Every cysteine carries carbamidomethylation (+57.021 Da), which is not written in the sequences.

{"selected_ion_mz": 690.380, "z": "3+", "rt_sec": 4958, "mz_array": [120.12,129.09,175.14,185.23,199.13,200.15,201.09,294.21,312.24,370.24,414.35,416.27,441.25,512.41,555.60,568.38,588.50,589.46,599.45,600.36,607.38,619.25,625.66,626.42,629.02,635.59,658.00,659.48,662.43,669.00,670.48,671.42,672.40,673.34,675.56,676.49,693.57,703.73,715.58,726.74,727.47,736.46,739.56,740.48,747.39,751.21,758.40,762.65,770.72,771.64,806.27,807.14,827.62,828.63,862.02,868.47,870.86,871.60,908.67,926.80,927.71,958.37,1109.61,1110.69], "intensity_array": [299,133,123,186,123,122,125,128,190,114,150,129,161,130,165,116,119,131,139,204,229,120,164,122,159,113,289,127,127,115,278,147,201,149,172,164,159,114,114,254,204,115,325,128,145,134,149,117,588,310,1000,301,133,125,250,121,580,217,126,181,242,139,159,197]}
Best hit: ESLEASLQDRLPAALTGGLK (highly likely)
Mods: none
Molecular formula: C89H153N25O31
Calculated mass: 2068.1164 Da
Explained intensity: 28%
Protein: Uncharacterized protein (TGME49_253810, S8GT82)
Location: 74-93
Protein's organism: Toxoplasma gondii
Measured neutral mass: 2068.118 Da
Order not shown by the fragments: E1-L3, S6-L11, P12-A13, L15-K20
Assigned peaks: 129.09 y1-H2O+; 199.13 b2-H2O+; 312.24 b3-H2O+; 414.35 y9++; 588.50 y6+; 659.48 y7+; 670.48 b12++ or y13++; 770.72 y15++; 806.27 y16++; 827.62 y9+; 870.86 y17++

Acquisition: The specimen is from Toxoplasma gondii. Cleavage enzyme: trypsin. Mass spectrometer: Orbitrap Eclipse. Expect fragment mass errors of up to 0.5 m/z.